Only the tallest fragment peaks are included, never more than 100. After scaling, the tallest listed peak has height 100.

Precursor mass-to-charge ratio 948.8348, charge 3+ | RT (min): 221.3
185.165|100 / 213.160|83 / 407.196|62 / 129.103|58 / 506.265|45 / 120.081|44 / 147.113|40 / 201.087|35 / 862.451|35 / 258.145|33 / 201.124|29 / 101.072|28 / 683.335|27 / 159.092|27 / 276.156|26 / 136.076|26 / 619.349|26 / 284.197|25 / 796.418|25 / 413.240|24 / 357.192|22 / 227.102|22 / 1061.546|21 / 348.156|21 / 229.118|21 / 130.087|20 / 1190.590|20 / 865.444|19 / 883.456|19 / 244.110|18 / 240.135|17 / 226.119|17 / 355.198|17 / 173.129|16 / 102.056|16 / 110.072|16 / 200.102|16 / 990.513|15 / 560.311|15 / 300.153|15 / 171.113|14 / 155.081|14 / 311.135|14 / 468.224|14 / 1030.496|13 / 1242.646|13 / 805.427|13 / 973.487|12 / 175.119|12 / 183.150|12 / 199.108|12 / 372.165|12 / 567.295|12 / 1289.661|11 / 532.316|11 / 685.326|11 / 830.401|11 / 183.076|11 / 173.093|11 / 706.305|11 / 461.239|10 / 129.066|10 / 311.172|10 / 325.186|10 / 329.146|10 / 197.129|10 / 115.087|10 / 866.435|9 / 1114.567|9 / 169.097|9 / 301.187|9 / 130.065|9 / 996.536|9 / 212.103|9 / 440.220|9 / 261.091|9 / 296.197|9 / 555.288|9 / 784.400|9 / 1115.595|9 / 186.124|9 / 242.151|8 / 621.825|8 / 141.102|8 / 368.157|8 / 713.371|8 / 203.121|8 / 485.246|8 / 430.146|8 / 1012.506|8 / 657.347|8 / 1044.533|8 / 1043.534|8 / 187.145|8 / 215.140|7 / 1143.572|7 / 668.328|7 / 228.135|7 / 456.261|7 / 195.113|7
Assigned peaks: 101.072 = Imm-Q | 102.056 = Imm-E | 120.081 = Imm-F | 129.103 = y1-H2O | 130.087 = y1-NH3 | 147.113 = y1 | 159.092 = Imm-W | 171.113 = internal VA | 173.093 = internal AE-CO | 173.129 = internal LS-CO | 183.076 = internal AE-H2O | 185.165 = a2 | 199.108 = internal PE-CO | 200.102 = internal AQ | 201.087 = internal AE | 201.124 = internal LS | 213.160 = b2 | 227.102 = internal PE | 229.118 = internal VE | 242.151 = internal QL | 244.110 = internal GW | 258.145 = y2-H2O | 261.091 = internal ME | 276.156 = y2 | 284.197 = b3 | 311.135 = internal EAQ-H2O | 329.146 = internal EAQ | 348.156 = internal AEF | 355.198 = internal PEK | 357.192 = internal GWL | 372.165 = internal QGW | 407.196 = y3 | 413.240 = b4 | 456.261 = internal GWLV | 506.265 = y4 | 532.316 = a5 | 560.311 = b5 | 619.349 = y5 | 621.825 = b11++ | 683.335 = internal PEKEAQ | 713.371 = b13-NH3++ | 805.427 = y6 | 862.451 = y7 | 973.487 = y8-NH3 | 990.513 = y8 | 1043.534 = b9 | 1044.533 = b9 M+1 | 1061.546 = y9 | 1190.590 = y10 | 1242.646 = b11 | 1289.661 = y11
Possible identities:
#1 LVAEFPEKEAQLSLVEAQGWLVMEK - 99%
Modifications: none
Elemental formula: C130H206N30O39S
Calculated mass: 2843.4779 Da
Precursor error: +1.6 ppm
Explained intensity: 69%
Backbone bonds with an ion: 17 of 24
Protein's organism: Homo sapiens
Precursor neutral mass: 2843.483 Da

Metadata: Source organism: Homo sapiens. Experimental condition: material: peripheral blood mononuclear cells; treatment: inflammatory stimulation plus dexamethasone; extract: nuclear proteins; method: Q Exactive LC-MS/MS. The peptides result from digestion with trypsin. Peptide fragmentation: HCD.